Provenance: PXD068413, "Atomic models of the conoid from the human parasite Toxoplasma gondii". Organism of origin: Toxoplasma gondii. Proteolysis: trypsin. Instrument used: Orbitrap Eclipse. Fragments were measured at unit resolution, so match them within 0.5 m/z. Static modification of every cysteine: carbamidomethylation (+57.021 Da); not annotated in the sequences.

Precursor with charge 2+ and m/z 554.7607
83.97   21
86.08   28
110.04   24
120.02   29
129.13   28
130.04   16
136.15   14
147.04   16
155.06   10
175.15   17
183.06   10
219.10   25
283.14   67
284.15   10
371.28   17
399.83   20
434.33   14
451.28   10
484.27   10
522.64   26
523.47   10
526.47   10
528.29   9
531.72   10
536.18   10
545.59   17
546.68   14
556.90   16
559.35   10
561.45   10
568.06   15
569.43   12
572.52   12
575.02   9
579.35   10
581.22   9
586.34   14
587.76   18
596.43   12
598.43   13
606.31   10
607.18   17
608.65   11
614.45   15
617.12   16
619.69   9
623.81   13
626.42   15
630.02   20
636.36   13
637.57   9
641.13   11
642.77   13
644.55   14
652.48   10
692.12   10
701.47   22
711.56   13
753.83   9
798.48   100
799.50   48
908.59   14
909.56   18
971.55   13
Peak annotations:
- imm L/I, 86.08
- a1, 120.02
- imm Y, 136.15
- y1, 175.15
- a2, 283.14
- y6(2+), 399.83
- y3-NH3, 434.33
- y3, 451.28
- y4, 614.45
- y5, 701.47
- y6, 798.48
- y6 13C, 799.50
Top hit: M(ox)YPSYYIR, 0.99
Formula: C52H73N11O14S; Error: +0.8 ppm; Explained intensity: 35%; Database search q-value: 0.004; Protein match: Corepressor complex CRC230 (CRC230, S8EVD3); Taxon: Toxoplasma gondii; Residues whose order the peaks leave open: M1-Y2, Y6-I7